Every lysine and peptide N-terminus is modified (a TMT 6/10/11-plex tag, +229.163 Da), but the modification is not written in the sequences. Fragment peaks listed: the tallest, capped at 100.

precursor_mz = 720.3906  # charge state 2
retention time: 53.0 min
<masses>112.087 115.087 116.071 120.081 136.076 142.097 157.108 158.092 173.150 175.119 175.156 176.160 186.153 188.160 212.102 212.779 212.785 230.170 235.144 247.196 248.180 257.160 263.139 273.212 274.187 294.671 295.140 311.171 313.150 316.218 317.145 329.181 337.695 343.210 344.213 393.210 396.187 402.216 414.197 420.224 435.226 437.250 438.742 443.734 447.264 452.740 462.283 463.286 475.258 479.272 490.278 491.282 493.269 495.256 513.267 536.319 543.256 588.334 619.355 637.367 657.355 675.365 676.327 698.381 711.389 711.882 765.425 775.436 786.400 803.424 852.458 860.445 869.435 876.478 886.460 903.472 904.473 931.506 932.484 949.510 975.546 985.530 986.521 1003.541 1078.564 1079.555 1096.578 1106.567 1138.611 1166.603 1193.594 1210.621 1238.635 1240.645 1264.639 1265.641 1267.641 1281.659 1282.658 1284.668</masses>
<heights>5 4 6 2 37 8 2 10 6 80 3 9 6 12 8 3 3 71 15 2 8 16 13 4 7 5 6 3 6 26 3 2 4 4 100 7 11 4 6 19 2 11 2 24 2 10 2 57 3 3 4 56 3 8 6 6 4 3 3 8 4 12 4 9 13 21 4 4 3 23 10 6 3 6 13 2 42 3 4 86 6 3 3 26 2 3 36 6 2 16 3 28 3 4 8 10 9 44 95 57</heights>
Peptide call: NFPSQTVYVR
Confidence: firm
PTMs: only the fixed ones; Calculated monoisotopic mass: 1438.7772 Da; Mass error: -7.3 ppm; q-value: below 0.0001; Protein: Titin (TTN, A0A5F5PKC5); Species: Equus caballus; Measured neutral mass: 1438.767 Da
Fragment annotation:
imm. R-NH3: 112.087
imm. F: 120.081
imm. Y: 136.076
y1-H2O+: 157.108
y1-NH3+: 158.092
y1+: 175.119
intact tag: 230.170
internal VY-CO: 235.144
y2-NH3+: 257.160
internal VY: 263.139
y2+: 274.187
internal PSQ-H2O: 295.140
internal QTV-H2O: 311.171
internal PSQ: 313.150
a1+: 316.218
internal SQT: 317.145
internal QTV: 329.181
b1+: 344.213
internal PSQT: 414.197
y3-NH3+: 420.224
y3+: 437.250
a2+: 463.286
y8++: 475.258
b2+: 491.282
internal PSQTV: 513.267
y4+: 536.319
b3+: 588.334
y5-H2O+: 619.355
y5+: 637.367
b4-H2O+: 657.355
b4+: 675.365
internal PSQTVY: 676.327
precursor-H2O++: 711.389
precursor-NH3++: 711.882
y6+: 765.425
b5-NH3+: 786.400
b5+: 803.424
y7+: 852.458
a6+: 876.478
b6-H2O+: 886.460
b6+: 904.473
y8-H2O+: 931.506
y8-NH3+: 932.484
y8+: 949.510
a7+: 975.546
b7-H2O+: 985.530
b7-NH3+: 986.521
b7+: 1003.541
y9-H2O+: 1078.564
y9-NH3+: 1079.555
y9+: 1096.578
a8+: 1138.611
b8+: 1166.603

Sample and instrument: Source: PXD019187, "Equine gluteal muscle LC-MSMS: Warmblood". Sample organism: Equus caballus. Conditions of this sample: strain: Warmblood; material: gluteus medius muscle; mixed groups: myofibrillar myopathy and control horses in one TMT10 set; extract: RIPA buffer protein extract, tryptic peptides. Proteolysis: trypsin. Instrument = Q Exactive HF.